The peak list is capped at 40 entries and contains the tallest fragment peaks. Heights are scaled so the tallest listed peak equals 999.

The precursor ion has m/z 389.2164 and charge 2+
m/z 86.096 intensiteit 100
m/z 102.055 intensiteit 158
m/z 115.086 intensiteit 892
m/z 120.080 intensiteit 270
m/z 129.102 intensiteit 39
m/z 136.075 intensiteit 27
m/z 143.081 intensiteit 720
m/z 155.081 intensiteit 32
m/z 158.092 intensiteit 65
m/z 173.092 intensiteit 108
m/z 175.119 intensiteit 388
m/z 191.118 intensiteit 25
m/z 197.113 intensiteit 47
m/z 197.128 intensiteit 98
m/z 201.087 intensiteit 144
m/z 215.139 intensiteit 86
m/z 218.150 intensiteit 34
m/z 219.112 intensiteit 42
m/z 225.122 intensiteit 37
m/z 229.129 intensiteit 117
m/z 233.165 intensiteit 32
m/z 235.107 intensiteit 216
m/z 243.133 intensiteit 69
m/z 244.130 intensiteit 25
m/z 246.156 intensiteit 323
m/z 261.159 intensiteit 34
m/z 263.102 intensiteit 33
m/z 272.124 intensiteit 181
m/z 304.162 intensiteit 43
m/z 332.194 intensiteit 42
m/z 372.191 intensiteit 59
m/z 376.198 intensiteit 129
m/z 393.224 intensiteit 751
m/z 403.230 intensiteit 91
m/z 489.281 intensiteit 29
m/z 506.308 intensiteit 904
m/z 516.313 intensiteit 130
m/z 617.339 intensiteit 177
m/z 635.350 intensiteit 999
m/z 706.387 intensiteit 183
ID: AAELFAR
Confidence in the match: high, 99%
Share of listed intensity explained: 89%
Backbone bonds with an ion: 6 of 6
Precursor neutral mass: 776.418 Da
Order not fixed by the main ion series: none
Explained peaks: imm(L/I) at 86.096 | imm(E) at 102.055 | a2 at 115.086 | imm(F) at 120.080 | b2 at 143.081 | y1-NH3 at 158.092 | int. AE-CO at 173.092 | y1 at 175.119 | int. FA-CO at 191.118 | int. AE at 201.087 | int. EL-CO at 215.139 | int. FA at 219.112 | int. EL-H2O at 225.122 | y2-NH3 at 229.129 | int. LF-CO at 233.165 | int. EL at 243.133 | a3 at 244.130 | y2 at 246.156 | int. LF at 261.159 | b3 at 272.124 | int. LFA at 332.194 | y3-NH3 at 376.198 | y3 at 393.224 | y4-NH3 at 489.281 | y4 at 506.308 | y5-H2O at 617.339 | y5 at 635.350 | y6 at 706.387

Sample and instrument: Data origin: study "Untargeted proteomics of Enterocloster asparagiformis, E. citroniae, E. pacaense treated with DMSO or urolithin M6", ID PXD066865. Study of urolithin metabolism by gut Enterocloster species. Cultures of E. asparagiformis, E. citroniae and E. pacaense were treated with urolithin M6 or DMSO vehicle, and untargeted proteomics was used to find proteins induced by the urolithin, leading to a 10-hydroxy urolithin dehydroxylase operon (uxd). Sample details: material: cell lysate; treatment: vehicle (DMSO); time: 4 h. The digest was prepared with trypsin. The instrument in this experiment was Orbitrap Fusion.